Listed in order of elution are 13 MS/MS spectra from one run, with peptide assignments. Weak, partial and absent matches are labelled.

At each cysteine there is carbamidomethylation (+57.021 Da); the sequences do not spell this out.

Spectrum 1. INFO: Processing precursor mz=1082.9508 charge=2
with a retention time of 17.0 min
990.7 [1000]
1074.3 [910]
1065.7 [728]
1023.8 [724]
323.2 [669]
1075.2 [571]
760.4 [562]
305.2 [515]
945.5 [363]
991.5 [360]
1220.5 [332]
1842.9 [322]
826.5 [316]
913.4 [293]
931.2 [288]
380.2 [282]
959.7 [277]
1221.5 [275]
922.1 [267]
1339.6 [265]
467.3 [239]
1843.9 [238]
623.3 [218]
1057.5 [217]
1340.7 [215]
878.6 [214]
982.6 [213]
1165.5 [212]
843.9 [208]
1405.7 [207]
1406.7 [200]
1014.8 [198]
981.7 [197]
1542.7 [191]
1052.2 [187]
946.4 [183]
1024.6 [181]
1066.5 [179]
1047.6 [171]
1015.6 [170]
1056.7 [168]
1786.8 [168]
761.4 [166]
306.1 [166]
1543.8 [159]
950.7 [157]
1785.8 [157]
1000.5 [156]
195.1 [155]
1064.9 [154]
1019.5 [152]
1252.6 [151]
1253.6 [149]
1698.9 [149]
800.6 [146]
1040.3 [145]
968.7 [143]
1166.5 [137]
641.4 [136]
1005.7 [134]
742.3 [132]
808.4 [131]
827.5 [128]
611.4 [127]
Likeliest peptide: unknown

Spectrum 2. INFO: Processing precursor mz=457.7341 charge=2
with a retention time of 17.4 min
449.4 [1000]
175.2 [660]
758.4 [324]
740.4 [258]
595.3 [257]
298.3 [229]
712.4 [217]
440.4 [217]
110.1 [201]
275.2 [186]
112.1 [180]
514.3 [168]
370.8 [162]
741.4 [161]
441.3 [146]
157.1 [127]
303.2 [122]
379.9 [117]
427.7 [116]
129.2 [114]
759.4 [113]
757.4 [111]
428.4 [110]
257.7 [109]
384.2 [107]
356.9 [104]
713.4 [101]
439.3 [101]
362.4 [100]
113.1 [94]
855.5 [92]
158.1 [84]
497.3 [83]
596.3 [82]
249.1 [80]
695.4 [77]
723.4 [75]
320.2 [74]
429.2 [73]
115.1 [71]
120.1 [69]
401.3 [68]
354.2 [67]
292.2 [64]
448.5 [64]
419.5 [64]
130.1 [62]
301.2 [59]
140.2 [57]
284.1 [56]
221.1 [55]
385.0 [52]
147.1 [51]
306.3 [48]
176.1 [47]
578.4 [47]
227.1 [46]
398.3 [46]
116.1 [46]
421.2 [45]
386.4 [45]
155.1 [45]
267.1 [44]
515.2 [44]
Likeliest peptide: RYHGPER - 0.70
Assignments: imm. H at 110.1 | a1 at 129.2 | y1-H2O at 157.1 | y1 at 175.2 | b4++ at 257.7 | a2 at 292.2 | y5++ at 298.3 | b2-NH3 at 303.2 | b2 at 320.2 | b6++ or y6-H2O++ at 370.8 | y6++ at 379.9 | y3-NH3 at 384.2 | y3 at 401.3 | b3-H2O at 439.3 | b4-NH3 at 497.3 | b4 at 514.3 | b4 iso1 at 515.2 | y5-NH3 at 578.4 | y5 at 595.3 | y5 iso1 at 596.3 | a6 at 712.4 | b6-NH3 at 723.4 | b6 at 740.4 | y6 at 758.4 | y6 iso1 at 759.4

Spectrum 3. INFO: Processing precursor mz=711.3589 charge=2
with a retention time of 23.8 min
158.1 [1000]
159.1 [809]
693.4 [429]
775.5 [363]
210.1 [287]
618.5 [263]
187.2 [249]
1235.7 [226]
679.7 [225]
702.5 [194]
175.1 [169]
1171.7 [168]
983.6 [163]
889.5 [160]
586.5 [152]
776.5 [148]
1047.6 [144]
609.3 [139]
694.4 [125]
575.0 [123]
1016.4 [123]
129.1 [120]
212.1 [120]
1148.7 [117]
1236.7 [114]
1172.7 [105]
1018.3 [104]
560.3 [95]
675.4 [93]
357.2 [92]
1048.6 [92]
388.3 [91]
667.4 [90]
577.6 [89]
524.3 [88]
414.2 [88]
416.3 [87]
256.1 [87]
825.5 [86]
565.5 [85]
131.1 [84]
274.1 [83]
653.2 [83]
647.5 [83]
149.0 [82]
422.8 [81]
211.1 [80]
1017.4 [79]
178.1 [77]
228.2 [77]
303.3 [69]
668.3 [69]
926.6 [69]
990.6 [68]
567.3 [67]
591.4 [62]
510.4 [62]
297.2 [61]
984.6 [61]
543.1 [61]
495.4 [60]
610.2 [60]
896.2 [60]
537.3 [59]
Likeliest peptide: SVSTGTNPM[Oxidation]DLKR - 0.99
Assignments: y1-NH3 at 158.1 | y1 at 175.1 | b2 at 187.2 | b3-H2O at 256.1 | b3 at 274.1 | y2 at 303.3 | b4-H2O at 357.2 | y6++ at 388.3 | b5-H2O at 414.2 | y3 at 416.3 | y9++ at 524.3 | y10++ at 575.0 | y11++ at 618.5 | b7 at 647.5 | precursor-H2O++ at 702.5 | y6 at 775.5 | y6 iso1 at 776.5 | y7 at 889.5 | y8 at 990.6 | y9 at 1047.6 | y9 iso1 at 1048.6 | y10 at 1148.7 | y11 at 1235.7 | y11 iso1 at 1236.7

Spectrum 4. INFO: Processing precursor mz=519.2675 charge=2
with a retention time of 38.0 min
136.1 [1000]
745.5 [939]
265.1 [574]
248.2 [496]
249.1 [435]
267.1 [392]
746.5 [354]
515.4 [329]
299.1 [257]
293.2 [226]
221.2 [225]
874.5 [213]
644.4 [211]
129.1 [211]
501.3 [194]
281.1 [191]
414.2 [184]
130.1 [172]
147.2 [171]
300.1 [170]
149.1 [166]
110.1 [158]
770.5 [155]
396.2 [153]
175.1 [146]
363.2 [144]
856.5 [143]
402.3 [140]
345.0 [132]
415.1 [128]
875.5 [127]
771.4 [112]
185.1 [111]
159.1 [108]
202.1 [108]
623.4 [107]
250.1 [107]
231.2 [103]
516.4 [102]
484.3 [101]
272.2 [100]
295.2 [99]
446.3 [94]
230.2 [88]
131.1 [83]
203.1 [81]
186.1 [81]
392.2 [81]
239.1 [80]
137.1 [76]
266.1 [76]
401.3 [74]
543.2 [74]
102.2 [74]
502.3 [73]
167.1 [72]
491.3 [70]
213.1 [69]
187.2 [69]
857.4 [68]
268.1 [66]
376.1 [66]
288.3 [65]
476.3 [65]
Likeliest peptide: YETELNLR - 0.99
Assignments: y1 at 175.1 | a2 at 265.1 | y2 at 288.3 | b2 at 293.2 | b3-H2O at 376.1 | y3 at 402.3 | y4 at 515.4 | y4 iso1 at 516.4 | y5 at 644.4 | y6 at 745.5 | y6 iso1 at 746.5 | y7-H2O at 856.5 | y7 at 874.5 | y7 iso1 at 875.5

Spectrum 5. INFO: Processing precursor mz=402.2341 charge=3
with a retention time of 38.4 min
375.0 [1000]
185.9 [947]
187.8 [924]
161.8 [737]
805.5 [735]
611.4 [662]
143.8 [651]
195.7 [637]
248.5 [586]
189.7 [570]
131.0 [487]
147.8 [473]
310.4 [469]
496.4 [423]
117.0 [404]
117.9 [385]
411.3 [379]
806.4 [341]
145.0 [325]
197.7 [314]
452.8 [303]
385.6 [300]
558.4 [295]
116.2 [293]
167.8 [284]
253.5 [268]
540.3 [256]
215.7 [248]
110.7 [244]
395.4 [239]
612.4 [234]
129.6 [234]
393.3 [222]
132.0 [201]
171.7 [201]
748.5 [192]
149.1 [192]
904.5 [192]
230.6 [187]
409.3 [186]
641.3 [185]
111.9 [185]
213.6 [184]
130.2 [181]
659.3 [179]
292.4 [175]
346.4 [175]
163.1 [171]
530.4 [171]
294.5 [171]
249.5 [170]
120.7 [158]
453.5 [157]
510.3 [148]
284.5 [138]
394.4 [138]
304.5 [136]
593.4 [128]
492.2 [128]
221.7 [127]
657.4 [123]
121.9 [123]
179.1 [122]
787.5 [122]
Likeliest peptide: KGNVGKELGFR - 0.40
Assignments: y2++ at 161.8 | b6+++ at 195.7 | y6++ at 375.0 | y8++ at 453.5 | y4 at 492.2 | y9++ at 510.3

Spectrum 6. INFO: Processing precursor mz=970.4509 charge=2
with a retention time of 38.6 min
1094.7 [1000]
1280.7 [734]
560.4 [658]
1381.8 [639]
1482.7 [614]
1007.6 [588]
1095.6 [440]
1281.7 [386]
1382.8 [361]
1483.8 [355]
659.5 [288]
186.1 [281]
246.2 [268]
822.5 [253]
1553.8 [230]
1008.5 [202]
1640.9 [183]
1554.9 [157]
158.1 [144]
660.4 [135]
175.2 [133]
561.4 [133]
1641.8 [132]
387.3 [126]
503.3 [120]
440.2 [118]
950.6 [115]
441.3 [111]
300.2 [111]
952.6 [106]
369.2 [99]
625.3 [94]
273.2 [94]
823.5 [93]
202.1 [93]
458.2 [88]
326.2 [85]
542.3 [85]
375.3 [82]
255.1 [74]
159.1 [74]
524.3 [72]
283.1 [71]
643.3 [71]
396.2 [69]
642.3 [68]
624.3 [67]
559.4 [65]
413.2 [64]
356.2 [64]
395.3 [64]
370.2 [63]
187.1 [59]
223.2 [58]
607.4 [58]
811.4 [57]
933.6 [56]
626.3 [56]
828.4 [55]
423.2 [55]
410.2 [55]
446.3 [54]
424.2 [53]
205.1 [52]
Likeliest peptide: no reliable match

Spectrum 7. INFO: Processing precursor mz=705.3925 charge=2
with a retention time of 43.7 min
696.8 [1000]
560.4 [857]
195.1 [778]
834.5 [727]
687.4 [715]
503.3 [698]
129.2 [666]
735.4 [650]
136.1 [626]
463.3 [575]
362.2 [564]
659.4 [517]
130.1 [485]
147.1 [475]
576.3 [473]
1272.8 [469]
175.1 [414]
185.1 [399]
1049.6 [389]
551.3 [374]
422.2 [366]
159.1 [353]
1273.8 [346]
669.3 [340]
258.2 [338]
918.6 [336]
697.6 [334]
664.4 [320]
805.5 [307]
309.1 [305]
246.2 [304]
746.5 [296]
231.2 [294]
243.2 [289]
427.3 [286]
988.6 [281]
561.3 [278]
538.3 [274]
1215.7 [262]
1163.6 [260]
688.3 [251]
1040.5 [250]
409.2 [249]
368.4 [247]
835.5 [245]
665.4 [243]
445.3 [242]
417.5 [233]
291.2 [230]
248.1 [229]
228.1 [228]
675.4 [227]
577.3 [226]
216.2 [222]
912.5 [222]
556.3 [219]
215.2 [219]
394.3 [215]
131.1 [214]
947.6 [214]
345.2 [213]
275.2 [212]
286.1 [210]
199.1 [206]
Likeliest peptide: no peptide assigned

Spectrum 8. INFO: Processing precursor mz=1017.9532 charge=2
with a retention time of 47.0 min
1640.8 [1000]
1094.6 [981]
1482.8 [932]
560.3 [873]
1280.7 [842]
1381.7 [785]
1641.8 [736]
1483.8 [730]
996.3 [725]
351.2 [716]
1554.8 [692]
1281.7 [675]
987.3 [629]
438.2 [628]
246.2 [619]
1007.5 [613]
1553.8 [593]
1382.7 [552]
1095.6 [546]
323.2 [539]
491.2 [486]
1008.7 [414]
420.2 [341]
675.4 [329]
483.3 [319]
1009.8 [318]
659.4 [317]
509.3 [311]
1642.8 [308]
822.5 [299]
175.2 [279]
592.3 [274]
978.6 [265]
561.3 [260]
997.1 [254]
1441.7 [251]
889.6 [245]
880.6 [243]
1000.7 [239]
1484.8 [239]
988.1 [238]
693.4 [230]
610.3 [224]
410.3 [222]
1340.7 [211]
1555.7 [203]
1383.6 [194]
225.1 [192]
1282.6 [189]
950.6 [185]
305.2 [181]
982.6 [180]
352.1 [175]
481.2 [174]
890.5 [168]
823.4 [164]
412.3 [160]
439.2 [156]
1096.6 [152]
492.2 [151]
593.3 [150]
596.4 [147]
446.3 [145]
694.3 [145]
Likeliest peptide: no reliable match

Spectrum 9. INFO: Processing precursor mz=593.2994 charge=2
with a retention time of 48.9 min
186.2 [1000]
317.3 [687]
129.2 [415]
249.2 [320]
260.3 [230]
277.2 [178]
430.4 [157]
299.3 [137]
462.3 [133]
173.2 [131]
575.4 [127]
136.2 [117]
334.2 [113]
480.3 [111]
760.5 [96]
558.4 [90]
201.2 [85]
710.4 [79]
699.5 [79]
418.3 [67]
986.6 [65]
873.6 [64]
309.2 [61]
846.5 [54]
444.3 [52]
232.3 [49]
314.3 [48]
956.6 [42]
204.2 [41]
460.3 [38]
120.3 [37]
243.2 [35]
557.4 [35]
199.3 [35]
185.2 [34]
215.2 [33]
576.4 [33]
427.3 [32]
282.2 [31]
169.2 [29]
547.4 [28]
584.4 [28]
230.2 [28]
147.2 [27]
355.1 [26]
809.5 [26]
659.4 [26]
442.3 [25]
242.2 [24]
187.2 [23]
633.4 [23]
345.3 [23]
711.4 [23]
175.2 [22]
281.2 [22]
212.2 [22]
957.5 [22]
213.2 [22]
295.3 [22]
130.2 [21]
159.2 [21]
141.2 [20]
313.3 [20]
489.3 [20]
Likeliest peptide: QTFVSYIDGR - 0.70
Assignments: imm. F at 120.3 | imm. Y at 136.2 | y1 at 175.2 | b2-H2O at 212.2 | b2 at 230.2 | y2 at 232.3 | y4-H2O at 442.3 | y4 at 460.3 | y6 at 710.4 | y6 iso1 at 711.4 | y7 at 809.5 | y8 at 956.6 | y8 iso1 at 957.5

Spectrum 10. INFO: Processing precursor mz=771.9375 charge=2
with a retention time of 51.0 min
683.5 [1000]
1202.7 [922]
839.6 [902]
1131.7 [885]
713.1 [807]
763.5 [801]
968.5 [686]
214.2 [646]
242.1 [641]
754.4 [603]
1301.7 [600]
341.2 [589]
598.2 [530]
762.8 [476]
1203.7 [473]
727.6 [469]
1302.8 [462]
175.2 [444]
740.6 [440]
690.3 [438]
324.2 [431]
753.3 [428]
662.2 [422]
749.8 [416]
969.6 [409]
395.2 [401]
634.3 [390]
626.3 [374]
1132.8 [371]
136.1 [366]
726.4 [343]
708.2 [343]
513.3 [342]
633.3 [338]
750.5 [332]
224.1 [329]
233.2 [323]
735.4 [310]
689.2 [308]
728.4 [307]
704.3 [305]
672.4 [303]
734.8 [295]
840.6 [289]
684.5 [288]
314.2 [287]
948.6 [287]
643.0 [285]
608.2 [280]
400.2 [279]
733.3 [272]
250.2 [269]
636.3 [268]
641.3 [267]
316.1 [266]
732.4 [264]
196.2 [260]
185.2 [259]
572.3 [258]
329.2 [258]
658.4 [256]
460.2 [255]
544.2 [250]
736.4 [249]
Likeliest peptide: QLVAYEGVPVNVVR - 0.98
Assignments: imm. Y at 136.1 | y1 at 175.2 | a2 at 214.2 | b2 at 242.1 | b3-NH3 at 324.2 | b3 at 341.2 | b4-NH3 at 395.2 | y6 at 683.5 | y6 iso1 at 684.5 | b6 at 704.3 | y13++ at 708.2 | precursor-H2O++ at 762.8 | y8 at 839.6 | y8 iso1 at 840.6 | y9 at 968.5 | y9 iso1 at 969.6 | y10 at 1131.7 | y10 iso1 at 1132.8 | y11 at 1202.7 | y11 iso1 at 1203.7 | y12 at 1301.7 | y12 iso1 at 1302.8

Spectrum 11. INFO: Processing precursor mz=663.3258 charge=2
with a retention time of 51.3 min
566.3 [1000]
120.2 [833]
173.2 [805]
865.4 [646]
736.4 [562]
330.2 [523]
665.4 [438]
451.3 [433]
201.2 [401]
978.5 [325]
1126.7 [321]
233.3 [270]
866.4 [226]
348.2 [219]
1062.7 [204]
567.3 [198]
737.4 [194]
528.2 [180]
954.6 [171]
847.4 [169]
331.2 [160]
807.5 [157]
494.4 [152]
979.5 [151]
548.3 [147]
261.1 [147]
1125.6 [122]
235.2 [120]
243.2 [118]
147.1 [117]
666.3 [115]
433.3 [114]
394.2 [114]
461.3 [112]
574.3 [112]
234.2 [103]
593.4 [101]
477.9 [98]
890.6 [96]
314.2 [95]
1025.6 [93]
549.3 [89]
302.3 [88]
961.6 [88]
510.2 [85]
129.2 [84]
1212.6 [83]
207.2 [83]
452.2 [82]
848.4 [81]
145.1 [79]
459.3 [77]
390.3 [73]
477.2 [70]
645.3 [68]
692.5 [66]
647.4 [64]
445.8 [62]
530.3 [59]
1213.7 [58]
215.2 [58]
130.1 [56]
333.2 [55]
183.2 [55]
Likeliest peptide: no reliable match

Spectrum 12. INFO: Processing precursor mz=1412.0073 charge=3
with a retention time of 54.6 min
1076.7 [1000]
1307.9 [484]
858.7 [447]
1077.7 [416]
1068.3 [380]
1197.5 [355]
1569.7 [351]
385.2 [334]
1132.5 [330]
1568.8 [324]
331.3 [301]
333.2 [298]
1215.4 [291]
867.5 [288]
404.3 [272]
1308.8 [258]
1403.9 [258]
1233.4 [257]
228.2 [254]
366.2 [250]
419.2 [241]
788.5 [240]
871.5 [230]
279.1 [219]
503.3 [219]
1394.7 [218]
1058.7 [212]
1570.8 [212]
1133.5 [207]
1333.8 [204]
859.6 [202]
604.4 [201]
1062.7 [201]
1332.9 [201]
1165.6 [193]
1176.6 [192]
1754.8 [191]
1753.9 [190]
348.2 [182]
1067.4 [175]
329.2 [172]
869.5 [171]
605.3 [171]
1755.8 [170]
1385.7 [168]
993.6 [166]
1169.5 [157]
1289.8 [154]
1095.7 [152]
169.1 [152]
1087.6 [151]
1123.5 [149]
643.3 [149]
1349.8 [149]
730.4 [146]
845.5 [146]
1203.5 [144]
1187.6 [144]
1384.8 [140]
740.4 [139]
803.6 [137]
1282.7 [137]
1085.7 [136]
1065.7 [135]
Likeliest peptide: unknown

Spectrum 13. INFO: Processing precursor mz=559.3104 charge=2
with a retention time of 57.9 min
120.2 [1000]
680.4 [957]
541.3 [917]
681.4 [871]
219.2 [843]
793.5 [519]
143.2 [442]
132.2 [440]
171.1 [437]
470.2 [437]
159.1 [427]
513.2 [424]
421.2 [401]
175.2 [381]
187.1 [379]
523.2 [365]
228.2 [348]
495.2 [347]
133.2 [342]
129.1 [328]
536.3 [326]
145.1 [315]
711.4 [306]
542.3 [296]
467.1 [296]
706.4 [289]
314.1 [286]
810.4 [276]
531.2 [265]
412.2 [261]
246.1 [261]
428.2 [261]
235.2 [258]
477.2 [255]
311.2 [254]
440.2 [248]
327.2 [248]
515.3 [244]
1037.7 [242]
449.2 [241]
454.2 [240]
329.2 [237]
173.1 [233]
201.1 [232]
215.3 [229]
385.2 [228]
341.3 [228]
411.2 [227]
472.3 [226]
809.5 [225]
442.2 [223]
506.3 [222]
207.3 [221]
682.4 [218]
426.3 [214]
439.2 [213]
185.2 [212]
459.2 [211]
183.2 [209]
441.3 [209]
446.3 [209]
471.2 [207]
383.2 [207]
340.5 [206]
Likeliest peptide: not identified

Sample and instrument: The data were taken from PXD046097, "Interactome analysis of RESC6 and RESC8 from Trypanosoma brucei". Material from Trypanosoma brucei was analysed. The proteins had been digested by trypsin. Fragmentation by HCD; spectra measured on Orbitrap Fusion Lumos. Expect fragment mass errors of up to 0.5 m/z.